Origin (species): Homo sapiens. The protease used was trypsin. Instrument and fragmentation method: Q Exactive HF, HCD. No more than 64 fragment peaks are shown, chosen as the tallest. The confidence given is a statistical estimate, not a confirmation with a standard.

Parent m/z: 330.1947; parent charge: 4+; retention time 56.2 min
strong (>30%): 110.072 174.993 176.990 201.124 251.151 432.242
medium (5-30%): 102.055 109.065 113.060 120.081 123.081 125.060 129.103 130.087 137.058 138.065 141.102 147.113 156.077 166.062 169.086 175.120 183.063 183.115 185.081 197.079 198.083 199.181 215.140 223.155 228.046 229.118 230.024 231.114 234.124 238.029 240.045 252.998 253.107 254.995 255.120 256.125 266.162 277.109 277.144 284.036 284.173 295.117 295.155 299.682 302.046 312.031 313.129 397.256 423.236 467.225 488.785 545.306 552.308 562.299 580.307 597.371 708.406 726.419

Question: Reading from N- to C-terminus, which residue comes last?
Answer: Lysine (K)

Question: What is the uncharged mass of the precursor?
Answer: The expression (m/z − 1.00728) × 4 evaluates to 1316.750 Da.

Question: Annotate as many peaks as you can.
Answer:
* 102.055 = imm(E)
* 110.072 = imm(H)
* 129.103 = y1-H2O
* 130.087 = y1-NH3
* 147.113 = y1
* 201.124 = a2
* 229.118 = b2
* 266.162 = y2-H2O
* 284.173 = y2
* 397.256 = y3
* 423.236 = y7-H2O^2
* 432.242 = y7^2
* 467.225 = int IHES
* 488.785 = y8^2
* 597.371 = y5
* 708.406 = y6-H2O
* 726.419 = y6

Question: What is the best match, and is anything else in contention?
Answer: LDLIHESILHK (prob. 0.99)

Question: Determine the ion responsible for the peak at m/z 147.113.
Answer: The annotation at m/z 147.113 is y1, which stands for the last residue (K), charge 1+.